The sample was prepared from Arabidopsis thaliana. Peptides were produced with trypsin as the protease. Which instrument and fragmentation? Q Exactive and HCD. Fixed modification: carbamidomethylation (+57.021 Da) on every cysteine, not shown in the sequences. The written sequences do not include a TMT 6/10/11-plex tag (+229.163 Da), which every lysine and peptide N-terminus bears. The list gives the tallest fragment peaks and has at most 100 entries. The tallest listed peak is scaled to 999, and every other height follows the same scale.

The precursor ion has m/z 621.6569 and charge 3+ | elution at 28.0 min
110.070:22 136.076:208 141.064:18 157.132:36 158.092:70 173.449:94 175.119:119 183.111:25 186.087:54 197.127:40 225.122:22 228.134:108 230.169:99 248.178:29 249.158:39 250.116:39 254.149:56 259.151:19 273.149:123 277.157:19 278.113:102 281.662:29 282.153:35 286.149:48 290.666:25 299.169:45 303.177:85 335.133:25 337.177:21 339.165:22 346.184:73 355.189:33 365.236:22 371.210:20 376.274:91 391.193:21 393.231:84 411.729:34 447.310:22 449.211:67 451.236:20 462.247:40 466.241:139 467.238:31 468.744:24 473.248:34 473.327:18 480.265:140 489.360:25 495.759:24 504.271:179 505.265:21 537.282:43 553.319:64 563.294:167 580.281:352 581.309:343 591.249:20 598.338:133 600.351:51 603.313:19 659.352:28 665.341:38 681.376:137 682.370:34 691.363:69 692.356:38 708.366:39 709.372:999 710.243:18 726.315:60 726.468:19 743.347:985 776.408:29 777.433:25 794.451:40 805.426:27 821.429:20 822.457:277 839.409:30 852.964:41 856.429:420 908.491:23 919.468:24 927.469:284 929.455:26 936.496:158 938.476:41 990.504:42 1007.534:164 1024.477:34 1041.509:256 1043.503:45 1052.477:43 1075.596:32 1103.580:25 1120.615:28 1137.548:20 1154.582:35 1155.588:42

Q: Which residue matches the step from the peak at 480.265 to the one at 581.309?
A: The gap equals 101.044 and corresponds to threonine (T), which has a residue mass of 101.048.

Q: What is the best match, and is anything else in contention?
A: YSTQLNALYNYGAR
Conf.: near certain, 99%

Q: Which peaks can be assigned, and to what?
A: 709.372 -> b4, 743.347 -> y6, 856.429 -> y7, 580.281 -> y5, 581.309 -> b3, 927.469 -> y8, 822.457 -> b5, 1041.509 -> y9, 136.076 -> imm. Y, 1007.534 -> b7, 936.496 -> b6, 480.265 -> b2, 466.241 -> y4, 681.376 -> a4, 175.119 -> y1, 228.134 -> internal LN, 278.113 -> internal YN, 230.169 -> whole tag, 303.177 -> y3, 393.231 -> b1, 158.092 -> y1-NH3, 691.363 -> b4-H2O, 449.211 -> y4-NH3, 553.319 -> a3, 726.315 -> y6-NH3, 186.087 -> internal NA, 286.149 -> y3-NH3, 299.169 -> internal LNA, 990.504 -> b7-NH3, 1155.588 -> y10 iso1, 250.116 -> internal YN-CO, 692.356 -> y12 2+, 1154.582 -> y10, 1024.477 -> y9-NH3, 839.409 -> y7-NH3, 1120.615 -> b8, 805.426 -> b5-NH3, 1103.580 -> b8-NH3, 335.133 -> internal NYG, 919.468 -> b6-NH3, 365.236 -> a1

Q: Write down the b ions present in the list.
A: b1, b2, b3, b4, b5, b6, b7 and b8.